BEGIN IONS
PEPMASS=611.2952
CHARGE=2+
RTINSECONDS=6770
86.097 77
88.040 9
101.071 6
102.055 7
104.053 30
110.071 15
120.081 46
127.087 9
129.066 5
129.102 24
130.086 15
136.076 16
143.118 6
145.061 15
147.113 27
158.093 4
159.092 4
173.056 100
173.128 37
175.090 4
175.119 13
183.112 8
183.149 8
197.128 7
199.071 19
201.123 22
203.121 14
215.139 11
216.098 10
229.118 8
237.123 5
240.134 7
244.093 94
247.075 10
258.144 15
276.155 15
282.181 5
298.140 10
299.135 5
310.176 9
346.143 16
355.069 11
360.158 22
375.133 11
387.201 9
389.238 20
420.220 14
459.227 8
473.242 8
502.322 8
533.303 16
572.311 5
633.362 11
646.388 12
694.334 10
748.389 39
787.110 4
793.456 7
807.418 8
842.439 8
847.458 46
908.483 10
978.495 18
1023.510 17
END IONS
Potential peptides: {"DGAMVDMLLEK": 0.99}
Matched intensity: 61%
Fragment matches:
86.097: imm L/I
88.040: a1
101.071: internal GA-CO
102.055: imm E
104.053: imm M
129.066: internal GA
129.102: y1-H2O
130.086: y1-NH3
145.061: a2
147.113: y1
173.056: b2
216.098: a3
244.093: b3
247.075: internal DM
258.144: y2-H2O
276.155: y2
346.143: internal MVD
360.158: internal DML
375.133: b4
389.238: y3
459.227: internal VDML
473.242: internal DMLL
502.322: y4
633.362: y5
748.389: y6
847.458: y7
978.495: y8

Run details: Species: Dicentrarchus labrax. Recorded for this sample: material: liver; time: 85 days of feeding. Cleavage enzyme: trypsin. The instrument was Q Exactive.